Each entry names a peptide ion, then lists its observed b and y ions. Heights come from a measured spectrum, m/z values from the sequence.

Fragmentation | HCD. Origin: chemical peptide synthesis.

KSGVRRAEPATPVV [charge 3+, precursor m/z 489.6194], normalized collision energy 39
577.325=100 (b11^2+)
118.086=49 (y1)
526.802=36 (b10^2+)
442.757=34 (b8^2+)
625.852=11 (b12^2+)
675.386=11 (b13^2+)
626.362=8 (y12^2+)
491.283=7 (b9^2+)
314.207=5 (y3)
217.155=2 (y2)

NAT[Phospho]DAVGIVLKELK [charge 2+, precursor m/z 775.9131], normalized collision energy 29
899.592=100 (y8)
998.661=71 (y9)
729.487=58 (y6)
1069.698=44 (y10)
260.197=29 (y2)
630.419=28 (y5)
186.087=27 (b2)
1184.725=27 (y11)
147.113=26 (y1)
482.128=22 (b4)
842.571=21 (y7)
517.334=17 (y4)
553.165=17 (b5)

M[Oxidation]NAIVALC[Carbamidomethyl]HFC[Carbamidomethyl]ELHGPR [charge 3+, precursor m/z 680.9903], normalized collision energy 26
798.382=100 (y13^2+)
854.924=62 (y14^2+)
748.848=50 (y12^2+)
333.123=48 (b3)
262.086=38 (b2)
890.443=35 (y15^2+)
713.329=15 (y11^2+)
656.787=14 (y10^2+)
446.207=13 (b4)
947.464=10 (y16^2+)
329.193=8 (y3)
576.772=7 (y9^2+)
868.409=6 (y7)
1015.478=6 (y8)
466.252=5 (y4)
1152.537=4 (y9)
545.275=3 (b5)
579.336=3 (y5)
272.172=2 (y2)
708.379=2 (y6)
1312.567=2 (y10)
508.243=1 (y8^2+)
616.312=1 (b6)